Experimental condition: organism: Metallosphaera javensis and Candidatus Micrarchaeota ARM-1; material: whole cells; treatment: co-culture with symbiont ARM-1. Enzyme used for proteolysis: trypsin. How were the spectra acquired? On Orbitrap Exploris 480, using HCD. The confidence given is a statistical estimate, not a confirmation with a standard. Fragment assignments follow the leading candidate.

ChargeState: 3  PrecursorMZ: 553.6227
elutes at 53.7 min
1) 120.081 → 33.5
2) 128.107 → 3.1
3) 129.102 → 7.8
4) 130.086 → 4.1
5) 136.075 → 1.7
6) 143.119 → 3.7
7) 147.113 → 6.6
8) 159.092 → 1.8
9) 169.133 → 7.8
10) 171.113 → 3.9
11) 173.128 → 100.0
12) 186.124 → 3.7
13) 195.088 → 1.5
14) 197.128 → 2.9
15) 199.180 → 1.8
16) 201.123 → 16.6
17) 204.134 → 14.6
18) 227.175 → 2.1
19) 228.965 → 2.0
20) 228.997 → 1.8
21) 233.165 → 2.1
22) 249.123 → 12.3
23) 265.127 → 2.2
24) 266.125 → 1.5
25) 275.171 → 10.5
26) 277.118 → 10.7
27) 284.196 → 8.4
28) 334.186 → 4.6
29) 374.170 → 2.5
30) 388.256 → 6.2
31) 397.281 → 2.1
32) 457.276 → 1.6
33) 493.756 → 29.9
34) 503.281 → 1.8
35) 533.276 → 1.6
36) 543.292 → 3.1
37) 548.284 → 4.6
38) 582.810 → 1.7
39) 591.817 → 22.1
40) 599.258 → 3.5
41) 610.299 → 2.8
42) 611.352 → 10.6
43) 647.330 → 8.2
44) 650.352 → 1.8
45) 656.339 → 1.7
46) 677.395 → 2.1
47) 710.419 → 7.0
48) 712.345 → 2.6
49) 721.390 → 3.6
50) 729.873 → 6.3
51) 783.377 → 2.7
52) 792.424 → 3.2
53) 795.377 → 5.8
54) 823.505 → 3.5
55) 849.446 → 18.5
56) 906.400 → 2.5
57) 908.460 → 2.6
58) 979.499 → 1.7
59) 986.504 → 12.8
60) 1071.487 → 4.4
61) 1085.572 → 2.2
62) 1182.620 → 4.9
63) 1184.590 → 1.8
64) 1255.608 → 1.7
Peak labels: y1 +K 147.113; y2 +G 204.134; y3 +A 275.171; y4 +I 388.256; y5 +D 503.281; y6 +F 650.352; y7 +A 721.390; y8 +A 792.424; y9 +G 849.446; y10 +H 986.504; y10^2+ 493.756; y11 +V 1085.572; y11^2+ 543.292; y12 +P 1182.620; y12^2+ 591.817; y13^2+ +E 656.339; y14^2+ +F 729.873; b2 +SL 201.123; y1-H2O 129.102; y1-NH3 130.086; y2-H2O 186.124; y12-H2O^2+ 582.810; y13-H2O^2+ 647.330; a2 173.128; int(PV-CO) 169.133; int(HG) 195.088; int(PV) 197.128; int(FE-CO) 249.123; int(HGA) 266.125; int(FE) 277.118; int(PVH) 334.186; int(FEP) 374.170; immonium F 120.081
Possible sequences:
  SLFEPVHGAAFDIAGK [secure]
Mods: none; Chemical formula: C77H115N19O22; Theoretical neutral mass: 1657.8464 Da; Mass error: -0.1 ppm; Bonds covered: 14 of 15; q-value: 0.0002; Order not fixed by the main ion series: S1-L2